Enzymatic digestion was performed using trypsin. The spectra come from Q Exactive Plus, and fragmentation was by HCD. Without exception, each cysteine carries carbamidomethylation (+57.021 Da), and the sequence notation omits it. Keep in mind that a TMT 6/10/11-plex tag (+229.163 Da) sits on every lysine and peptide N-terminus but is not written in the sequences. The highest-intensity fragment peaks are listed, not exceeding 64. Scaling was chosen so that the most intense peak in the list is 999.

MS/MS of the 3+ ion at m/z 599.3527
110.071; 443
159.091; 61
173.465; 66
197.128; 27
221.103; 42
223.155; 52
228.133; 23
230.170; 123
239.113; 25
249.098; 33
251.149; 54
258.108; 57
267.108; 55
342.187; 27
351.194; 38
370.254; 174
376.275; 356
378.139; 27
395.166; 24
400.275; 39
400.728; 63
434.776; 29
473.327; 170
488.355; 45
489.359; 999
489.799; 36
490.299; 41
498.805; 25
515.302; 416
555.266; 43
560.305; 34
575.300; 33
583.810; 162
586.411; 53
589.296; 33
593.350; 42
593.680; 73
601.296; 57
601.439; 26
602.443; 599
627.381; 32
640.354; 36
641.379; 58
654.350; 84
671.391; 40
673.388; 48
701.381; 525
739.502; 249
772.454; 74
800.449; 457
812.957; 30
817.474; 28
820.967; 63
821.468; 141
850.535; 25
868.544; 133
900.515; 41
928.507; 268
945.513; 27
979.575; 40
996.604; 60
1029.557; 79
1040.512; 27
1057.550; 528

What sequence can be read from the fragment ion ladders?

Since the precursor at m/z 599.3527 has charge 3+, its neutral mass is 1795.036 Da.

Stepping through the y ions from the C-terminus, beginning from water plus a proton (19.018):
y1 376.275: +357.257 = K(+229.16)
y2 489.359: +113.084 = L/I
y3 602.443: +113.084 = L/I
y4 739.502: +137.059 = H
y5 868.544: +129.042 = E
y6 996.604: +128.060 = Q
Remaining mass between the last y ion and MH+: 799.44 = an unresolved gap

b ions, from the N-terminus, starting at a proton (1.007):
b2 400.275: +399.268 = perhaps A + V, or G + L/I, after taking off the terminal +229.16 (order unknown)
b3 515.302: +115.027 = D
b4 701.381: +186.079 = W
b5 800.449: +99.068 = V
b6 928.507: +128.058 = Q
b7 1057.550: +129.043 = E

That gives (399.268 Da)DWVQEHLLK; these steps do not settle the rest. Any L could be I.

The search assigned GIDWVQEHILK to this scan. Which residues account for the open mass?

399.268 Da is [TMT6plex]-GI, whose residues add up to 399.268.
The whole peptide comes to 1795.040 Da, against 1795.036 measured.

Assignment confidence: high
Peak labels: [(110.071, "imm H"), (159.091, "imm W"), (223.155, "internal HI-CO"), (228.133, "internal VQ"), (230.170, "whole tag"), (239.113, "internal EH-CO"), (249.098, "internal EH-H2O"), (251.149, "internal HI"), (258.108, "internal QE"), (267.108, "internal EH"), (370.254, "y4^2+"), (376.275, "y1"), (395.166, "internal QEH"), (400.275, "b2"), (434.776, "y5^2+"), (489.359, "y2"), (489.799, "y6-H2O^2+"), (490.299, "y6-H2O^2+ iso1"), (498.805, "y6^2+"), (515.302, "b3"), (589.296, "b8-NH3^2+"), (593.350, "precursor-H2O^3+"), (593.680, "precursor-NH3^3+"), (602.443, "y3"), (641.379, "y8^2+"), (654.350, "b9^2+"), (673.388, "a4"), (701.381, "b4"), (739.502, "y4"), (772.454, "a5"), (800.449, "b5"), (850.535, "y5-H2O"), (868.544, "y5"), (900.515, "a6"), (928.507, "b6"), (979.575, "y6-NH3"), (996.604, "y6"), (1029.557, "a7"), (1057.550, "b7")]